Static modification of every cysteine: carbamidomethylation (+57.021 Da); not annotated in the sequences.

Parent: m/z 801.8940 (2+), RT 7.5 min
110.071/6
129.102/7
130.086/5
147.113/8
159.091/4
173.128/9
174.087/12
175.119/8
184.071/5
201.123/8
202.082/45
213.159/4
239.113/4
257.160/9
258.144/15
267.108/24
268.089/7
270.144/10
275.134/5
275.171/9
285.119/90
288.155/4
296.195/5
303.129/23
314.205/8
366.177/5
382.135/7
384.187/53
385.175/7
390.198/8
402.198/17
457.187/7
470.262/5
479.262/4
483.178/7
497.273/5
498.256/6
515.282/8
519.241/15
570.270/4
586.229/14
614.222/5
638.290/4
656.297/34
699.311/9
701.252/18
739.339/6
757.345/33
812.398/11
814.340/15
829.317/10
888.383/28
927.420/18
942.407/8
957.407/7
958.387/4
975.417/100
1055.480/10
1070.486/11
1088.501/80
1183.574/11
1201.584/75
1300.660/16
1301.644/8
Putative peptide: NSTVLLSMTHEDQK
Posterior probability: 99%
Lower-ranked matches: none in contention
PTMs: none
Formula: C66H111N19O25S
Calculated monoisotopic mass: 1601.7719 Da
Mass error: +1.0 ppm
Intensity explained: 83%
Residues whose order the peaks leave open: N1-S2
Assignments: 110.071 [immonium H]; 129.102 [y1-H2O]; 130.086 [y1-NH3]; 147.113 [y1]; 173.128 [int(TV-CO)]; 174.087 [a2]; 184.071 [b2-H2O]; 201.123 [int(TV)]; 202.082 [b2]; 213.159 [int(VL)]; 239.113 [int(TH)]; 257.160 [y2-H2O]; 258.144 [y2-NH3]; 267.108 [int(HE)]; 270.144 [int(STV-H2O)]; 275.134 [a3]; 275.171 [y2]; 285.119 [b3-H2O]; 288.155 [int(STV)]; 296.195 [int(TVL-H2O)]; 303.129 [b3]; 314.205 [int(TVL)]; 382.135 [int(HED)]; 384.187 [b4-H2O]; 385.175 [b4-NH3]; 390.198 [y3]; 402.198 [b4]; 457.187 [int(SMTH)]; 497.273 [b5-H2O]; 498.256 [b5-NH3]; 515.282 [b5]; 519.241 [y4]; 638.290 [y5-H2O]; 656.297 [y5]; 739.339 [y6-H2O]; 757.345 [y6]; 888.383 [y7]; 957.407 [y8-H2O]; 958.387 [y8-NH3]; 975.417 [y8]; 1070.486 [y9-H2O]; 1088.501 [y9]; 1183.574 [y10-H2O]; 1201.584 [y10]; 1300.660 [y11]

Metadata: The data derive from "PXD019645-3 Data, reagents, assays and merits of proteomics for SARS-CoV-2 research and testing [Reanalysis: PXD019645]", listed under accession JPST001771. Conditions of this sample: material: cells. Proteolytic enzyme: trypsin. Run on Orbitrap Fusion Lumos.